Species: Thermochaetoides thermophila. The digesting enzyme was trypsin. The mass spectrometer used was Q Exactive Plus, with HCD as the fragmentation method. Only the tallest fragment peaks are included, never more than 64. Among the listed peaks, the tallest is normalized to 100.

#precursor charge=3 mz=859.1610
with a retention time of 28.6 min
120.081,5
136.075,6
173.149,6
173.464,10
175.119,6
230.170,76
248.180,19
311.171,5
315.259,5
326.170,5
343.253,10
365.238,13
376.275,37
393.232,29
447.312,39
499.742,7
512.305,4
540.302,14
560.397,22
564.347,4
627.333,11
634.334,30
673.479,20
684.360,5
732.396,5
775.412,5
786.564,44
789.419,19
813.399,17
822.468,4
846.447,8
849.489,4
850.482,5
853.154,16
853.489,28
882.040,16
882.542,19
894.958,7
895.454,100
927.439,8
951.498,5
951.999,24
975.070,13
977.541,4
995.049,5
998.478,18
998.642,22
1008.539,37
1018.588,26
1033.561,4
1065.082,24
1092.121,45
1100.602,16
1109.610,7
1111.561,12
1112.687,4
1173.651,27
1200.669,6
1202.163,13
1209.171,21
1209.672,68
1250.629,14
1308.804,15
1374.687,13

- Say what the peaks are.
  120.081 immonium F | 136.075 immonium Y | 230.170 tag ion | 311.171 internal PVN | 326.170 internal PDI | 365.238 a1 | 376.275 y1 | 393.232 b1 | 447.312 y2 | 512.305 a2 | 540.302 b2 | 560.397 y3 | 627.333 b3 | 634.334 b9++ | 673.479 y4 | 684.360 b4 | 732.396 b11++ | 786.564 y5 | 789.419 b12++ | 813.399 b5 | 853.154 p-H2O+++ | 853.489 p-NH3+++ | 882.040 y14++ | 882.542 y14++ isotope | 895.454 b14++ | 927.439 b6 | 951.999 b15++ | 975.070 y16++ | 998.478 b7 | 998.642 y7 | 1008.539 b16++ | 1018.588 y17++ | 1065.082 b17++ | 1092.121 y18++ | 1100.602 b18++ | 1111.561 b8 | 1112.687 y8 | 1250.629 b9-NH3 | 1308.804 y10

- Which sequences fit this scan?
  [TMT6plex]-YFSGENAIRPVNPDILIAK[TMT6plex] (almost certain)

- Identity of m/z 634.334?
  What appears at m/z 634.334 is b9++, namely the first 9 residues (YFSGENAIR), charge 2+.

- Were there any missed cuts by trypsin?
  There are none.

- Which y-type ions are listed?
  y1, y2, y3, y4, y5, y7, y8, y10, y14, y16, y17 and y18.

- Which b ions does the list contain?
  b1, b2, b3, b4, b5, b6, b7, b8, b9, b11, b12, b14, b15, b16, b17 and b18.